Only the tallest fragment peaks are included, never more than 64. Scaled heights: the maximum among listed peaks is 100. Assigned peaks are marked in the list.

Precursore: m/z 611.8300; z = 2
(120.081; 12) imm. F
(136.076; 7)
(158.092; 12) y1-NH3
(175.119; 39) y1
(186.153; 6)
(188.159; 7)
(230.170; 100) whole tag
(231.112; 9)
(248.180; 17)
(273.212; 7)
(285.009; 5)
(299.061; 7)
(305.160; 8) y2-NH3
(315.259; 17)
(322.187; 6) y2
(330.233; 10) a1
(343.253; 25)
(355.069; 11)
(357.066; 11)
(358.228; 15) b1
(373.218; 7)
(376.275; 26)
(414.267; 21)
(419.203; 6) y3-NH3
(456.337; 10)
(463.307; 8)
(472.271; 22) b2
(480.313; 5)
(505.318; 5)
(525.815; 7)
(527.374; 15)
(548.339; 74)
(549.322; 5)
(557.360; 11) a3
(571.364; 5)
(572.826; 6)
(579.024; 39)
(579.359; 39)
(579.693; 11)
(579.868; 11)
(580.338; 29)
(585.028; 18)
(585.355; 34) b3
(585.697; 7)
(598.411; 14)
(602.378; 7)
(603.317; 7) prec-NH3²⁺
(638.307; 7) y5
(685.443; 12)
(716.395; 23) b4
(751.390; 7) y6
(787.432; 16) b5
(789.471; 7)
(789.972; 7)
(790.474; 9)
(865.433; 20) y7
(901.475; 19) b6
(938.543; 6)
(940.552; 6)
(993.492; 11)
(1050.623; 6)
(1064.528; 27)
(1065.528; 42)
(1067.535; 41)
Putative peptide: [TMT6plex]-QNLMANFR - 99%
PTMs: a TMT 6/10/11-plex tag on the N-terminus; Elemental formula: C50[13C]4H88N15[15N]O14S; Monoisotopic mass: 1221.6491 Da; Backbone bonds with an ion: 7 of 7; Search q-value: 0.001; Taxon: Drosophila melanogaster; Measured neutral mass: 1221.645 Da; Stretches of unproven order: none

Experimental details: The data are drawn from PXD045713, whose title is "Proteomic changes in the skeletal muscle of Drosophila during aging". The sample is from Drosophila melanogaster. The sample: run type: fraction series; strain: w1118; material: thorax (skeletal muscle), male; mixed conditions: age 1 week and 8 weeks; fraction: 2. The peptides result from digestion with trypsin. Note that the data were acquired on Orbitrap Fusion with HCD fragmentation.